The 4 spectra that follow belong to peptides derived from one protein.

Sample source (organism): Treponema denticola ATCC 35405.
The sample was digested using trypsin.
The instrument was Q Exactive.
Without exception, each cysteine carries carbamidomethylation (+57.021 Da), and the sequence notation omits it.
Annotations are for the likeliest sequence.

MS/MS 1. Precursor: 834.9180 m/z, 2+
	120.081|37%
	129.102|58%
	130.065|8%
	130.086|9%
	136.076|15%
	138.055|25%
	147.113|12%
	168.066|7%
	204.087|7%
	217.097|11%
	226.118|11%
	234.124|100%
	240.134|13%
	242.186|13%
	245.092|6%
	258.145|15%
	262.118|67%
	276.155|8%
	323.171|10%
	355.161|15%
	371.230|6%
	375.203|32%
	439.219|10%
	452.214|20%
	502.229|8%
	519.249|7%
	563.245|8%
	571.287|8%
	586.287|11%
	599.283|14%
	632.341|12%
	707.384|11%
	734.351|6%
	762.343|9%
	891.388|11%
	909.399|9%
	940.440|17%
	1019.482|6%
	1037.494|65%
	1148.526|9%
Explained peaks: 147.113 y1 +K, 276.155 y2 +E, 439.219 y3 +Y, 586.287 y4 +F, 940.440 y7 +PQE, 1037.494 y8 +P, 519.249 y8++, 262.118 b2 +NF, 375.203 b3 +I, 632.341 b5 +KE, 129.102 y1-H2O, 130.086 y1-NH3, 258.145 y2-H2O, 1019.482 y8-H2O, 1148.526 y9-H2O, 245.092 b2-NH3, 234.124 a2, 226.118 internal-PQ, 242.186 internal-IK, 323.171 internal-PPQ, 355.161 internal-PQE, 371.230 internal-IKE, 452.214 internal-EPPQ, 502.229 internal-PQEF, 599.283 internal-PPQEF, 762.343 internal-PPQEFY, 120.081 Imm-F, 136.076 Imm-Y
Likeliest peptide: NFIKEPPQEFYEK
P(correct): 99%

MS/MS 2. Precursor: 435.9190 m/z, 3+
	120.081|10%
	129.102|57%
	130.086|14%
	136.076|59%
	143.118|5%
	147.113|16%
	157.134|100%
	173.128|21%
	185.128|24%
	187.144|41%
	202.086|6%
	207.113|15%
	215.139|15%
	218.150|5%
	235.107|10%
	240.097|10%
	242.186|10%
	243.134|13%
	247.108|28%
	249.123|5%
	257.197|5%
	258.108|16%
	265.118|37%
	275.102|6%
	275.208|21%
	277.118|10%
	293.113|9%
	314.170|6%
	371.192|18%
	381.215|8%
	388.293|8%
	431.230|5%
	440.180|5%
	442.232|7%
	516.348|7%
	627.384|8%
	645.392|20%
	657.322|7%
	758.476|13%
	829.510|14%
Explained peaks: 147.113 y1 +K, 275.208 y2 +K, 388.293 y3 +I, 516.348 y4 +Q, 645.392 y5 +E, 758.476 y6 +I, 829.510 y7 +A, 185.128 b2 +AL, 314.170 b3 +E, 129.102 y1-H2O, 130.086 y1-NH3, 257.197 y2-H2O, 627.384 y5-H2O, 157.134 a2, 207.113 internal-YA-CO, 215.139 internal-LE-CO, 235.107 internal-YA, 240.097 internal-EQ-H2O, 242.186 internal-IK, 243.134 internal-LE, 258.108 internal-EQ, 265.118 internal-EY-CO, 275.102 internal-EY-H2O, 293.113 internal-EY, 371.192 internal-IEQ, 442.232 internal-AIEQ, 136.076 Imm-Y
Likeliest peptide: ALEYAIEQIKK
P(correct): 99%

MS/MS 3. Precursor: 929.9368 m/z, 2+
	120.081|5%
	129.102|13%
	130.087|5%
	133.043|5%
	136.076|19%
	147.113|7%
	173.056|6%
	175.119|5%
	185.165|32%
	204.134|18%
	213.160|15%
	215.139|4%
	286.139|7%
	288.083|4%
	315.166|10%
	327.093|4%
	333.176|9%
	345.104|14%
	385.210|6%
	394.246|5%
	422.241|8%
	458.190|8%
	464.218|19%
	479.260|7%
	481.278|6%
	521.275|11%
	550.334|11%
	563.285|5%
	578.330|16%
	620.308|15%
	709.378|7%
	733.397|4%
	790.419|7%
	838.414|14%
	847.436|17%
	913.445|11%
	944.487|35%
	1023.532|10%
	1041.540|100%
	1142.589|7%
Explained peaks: 147.113 y1 +K, 204.134 y2 +G, 333.176 y3 +E, 464.218 y4 +M, 563.285 y5 +V, 620.308 y6 +G, 733.397 y7 +L, 790.419 y8 +G, 847.436 y9 +G, 944.487 y10 +P, 1041.540 y11 +P, 521.275 y11++, 1142.589 y12 +T, 213.160 b2 +VL, 385.210 b4 +GD, 129.102 y1-H2O, 130.087 y1-NH3, 315.166 y3-H2O, 1023.532 y11-H2O, 185.165 a2, 173.056 internal-GD, 286.139 internal-LGD, 288.083 internal-DGD, 345.104 internal-GDGD, 422.241 internal-PPGGL, 479.260 internal-PPGGLG, 481.278 internal-PGGLGV, 133.043 Imm-C(cam)
Likeliest peptide: VLGDGDCTPPGGLGVMEGK
P(correct): 99%

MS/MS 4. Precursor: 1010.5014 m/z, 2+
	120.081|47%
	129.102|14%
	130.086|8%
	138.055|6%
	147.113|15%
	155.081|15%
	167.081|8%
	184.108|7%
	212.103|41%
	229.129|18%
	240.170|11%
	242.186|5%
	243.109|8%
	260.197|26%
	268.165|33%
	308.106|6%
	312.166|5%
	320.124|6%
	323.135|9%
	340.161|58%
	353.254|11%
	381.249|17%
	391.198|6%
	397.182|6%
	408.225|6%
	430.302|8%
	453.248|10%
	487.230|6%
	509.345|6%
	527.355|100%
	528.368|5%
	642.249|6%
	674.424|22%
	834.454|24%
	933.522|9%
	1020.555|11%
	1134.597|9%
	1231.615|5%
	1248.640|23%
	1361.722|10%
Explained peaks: 147.113 y1 +K, 260.197 y2 +L, 430.302 y4 +GI, 527.355 y5 +P, 674.424 y6 +F, 834.454 y7 +C, 933.522 y8 +V, 1020.555 y9 +S, 1134.597 y10 +N, 1248.640 y11 +N, 1361.722 y12 +I, 320.124 b3 +GDF, 129.102 y1-H2O, 130.086 y1-NH3, 242.186 y2-H2O, 1231.615 y11-NH3, 642.249 b6-NH3, 155.081 internal-PG, 184.108 internal-PN-CO, 212.103 internal-PN, 243.109 internal-NQ, 268.165 internal-PGI, 308.106 internal-CF, 340.161 internal-PNQ, 381.249 internal-PGIL, 453.248 internal-PNQI, 487.230 internal-FPNQ, 120.081 Imm-F
Likeliest peptide: GDFPNQINNSVCFPGILK
P(correct): 99%

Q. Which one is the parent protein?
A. Malate dehydrogenase (TDE_2446, Q73JN6).

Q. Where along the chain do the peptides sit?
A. VLGDGDCTPPGGLGVMEGK (95-113), GDFPNQINNSVCFPGILK (354-371), NFIKEPPQEFYEK (465-477), ALEYAIEQIKK (478-488).

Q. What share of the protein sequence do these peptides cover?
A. covered=61; length=491 residues; coverage=12%